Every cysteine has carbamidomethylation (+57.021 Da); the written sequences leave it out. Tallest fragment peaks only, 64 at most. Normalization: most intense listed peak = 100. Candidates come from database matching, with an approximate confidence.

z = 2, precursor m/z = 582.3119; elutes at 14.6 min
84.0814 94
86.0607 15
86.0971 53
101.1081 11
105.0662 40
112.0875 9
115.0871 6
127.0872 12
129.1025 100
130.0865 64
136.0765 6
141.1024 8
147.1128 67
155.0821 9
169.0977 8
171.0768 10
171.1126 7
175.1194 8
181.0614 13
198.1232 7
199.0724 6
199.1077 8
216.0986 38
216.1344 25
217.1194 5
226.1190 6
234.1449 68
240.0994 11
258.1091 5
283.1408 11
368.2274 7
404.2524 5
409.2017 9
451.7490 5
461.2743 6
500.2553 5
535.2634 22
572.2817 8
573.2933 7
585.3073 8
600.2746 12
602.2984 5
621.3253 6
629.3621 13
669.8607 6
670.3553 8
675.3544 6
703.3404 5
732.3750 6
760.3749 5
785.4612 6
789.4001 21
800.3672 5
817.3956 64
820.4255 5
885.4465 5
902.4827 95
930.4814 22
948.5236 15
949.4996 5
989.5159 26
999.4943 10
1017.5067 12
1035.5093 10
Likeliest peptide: SQYRPAGGLSK (99%)
Modified residues: none | Elemental formula: C50H82N16O16 | Bond coverage: 8 of 10 | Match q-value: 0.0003 | Protein match: Dentin matrix acidic phosphoprotein 1 (Dmp1, P98193) | Location: 65-75 | Neutral mass: 1162.609 Da | Stretches of unproven order: S1-Q2, P5-A6
Assignments: 129.1025 [y1-H2O]; 902.4827 [a9]; 84.0814 [imm K-NH3]; 234.1449 [y2]; 147.1128 [y1]; 817.3956 [b8]; 130.0865 [y1-NH3]; 86.0971 [imm L/I]; 216.0986 [b2]; 989.5159 [a10]; 216.1344 [y2-H2O]; 930.4814 [b9]; 535.2634 [b4]; 789.4001 [a8]; 948.5236 [y9]; 629.3621 [y7]; 1017.5067 [b10]; 283.1408 [internal PAGG]; 101.1081 [imm K]; 999.4943 [b10-H2O]; 112.0875 [imm R-NH3]; 409.2017 [b8²⁺]; 141.1024 [internal PA-CO]; 169.0977 [internal PA]; 171.1126 [internal GL]; 461.2743 [y5]; 785.4612 [y8]; 199.0724 [b2-NH3]; 732.3750 [a7]; 226.1190 [internal PAG]; 136.0765 [imm Y]; 800.3672 [b8-NH3]; 760.3749 [b7]; 404.2524 [y4]; 217.1194 [y2-NH3]; 500.2553 [b10-H2O²⁺]

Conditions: The sample is from Rattus rattus. Conditions of this sample: material: limb bone; extract: acid-insoluble guanidine hydrochloride extract. Enzyme: trypsin. Instrument = Q Exactive HF.